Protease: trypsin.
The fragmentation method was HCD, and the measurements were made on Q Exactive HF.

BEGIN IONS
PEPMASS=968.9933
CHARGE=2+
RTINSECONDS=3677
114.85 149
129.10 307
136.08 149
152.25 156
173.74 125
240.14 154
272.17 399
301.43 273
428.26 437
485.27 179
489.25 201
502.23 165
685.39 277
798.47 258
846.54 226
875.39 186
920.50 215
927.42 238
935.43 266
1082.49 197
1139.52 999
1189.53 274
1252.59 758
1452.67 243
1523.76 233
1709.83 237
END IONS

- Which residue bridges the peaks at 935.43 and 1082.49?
  Observed difference: 147.06. Matching residue: phenylalanine (F). Residue mass: 147.07.

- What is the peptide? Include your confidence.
  KVADASIIGFGGDYDGVPR (prob. 0.99)

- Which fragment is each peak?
  y2 at 272.17, y4 at 428.26, y9 at 935.43, y10 at 1082.49, y11 at 1139.52, y15 at 1523.76, y17 at 1709.83, b5 at 485.27, b7 at 685.39, b8 at 798.47, immonium Y at 136.08